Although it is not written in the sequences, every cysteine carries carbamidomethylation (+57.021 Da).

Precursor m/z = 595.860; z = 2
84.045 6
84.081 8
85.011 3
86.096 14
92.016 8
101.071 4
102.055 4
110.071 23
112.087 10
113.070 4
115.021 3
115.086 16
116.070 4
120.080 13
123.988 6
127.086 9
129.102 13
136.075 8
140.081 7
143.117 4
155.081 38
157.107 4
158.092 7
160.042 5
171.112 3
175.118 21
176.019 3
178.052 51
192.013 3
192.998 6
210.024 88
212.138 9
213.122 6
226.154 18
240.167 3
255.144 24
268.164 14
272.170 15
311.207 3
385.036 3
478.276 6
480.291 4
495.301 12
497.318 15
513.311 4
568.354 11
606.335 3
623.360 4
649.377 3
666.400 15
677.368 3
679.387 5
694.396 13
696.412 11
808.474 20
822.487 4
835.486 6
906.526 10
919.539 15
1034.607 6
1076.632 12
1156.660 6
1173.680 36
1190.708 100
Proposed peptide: RHSSILKPPR (prob. 0.99)
Modified residues: none
Chemical formula: C52H91N19O13
Matched intensity: 37%
Cleavages seen: 5 of 9
Protein's organism: Homo sapiens
Peak labels:
| m/z | ion |
|---|---|
| 84.081 | Imm-K-NH3 |
| 86.096 | Imm-L/I |
| 110.071 | Imm-H |
| 112.087 | Imm-R-NH3 |
| 157.107 | y1-H2O |
| 158.092 | y1-NH3 |
| 175.118 | y1 |
| 255.144 | y2-NH3 |
| 272.170 | y2 |
| 480.291 | y4-NH3 |
| 497.318 | y4 |
| 666.400 | a6 |
| 677.368 | b6-NH3 |
| 694.396 | b6 |
| 822.487 | b7 |
| 919.539 | b8 |
| 1034.607 | y9 |
| 1190.708 | parent |

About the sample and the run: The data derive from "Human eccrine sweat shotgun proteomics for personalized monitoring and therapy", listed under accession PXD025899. This sample is of Homo sapiens origin. Sample details: material: eccrine sweat; clinical group: healthy. Protein digestion was performed with trypsin. Measured on Q Exactive Plus. Fragments with a clear isotope pattern were recalculated as singly charged ions.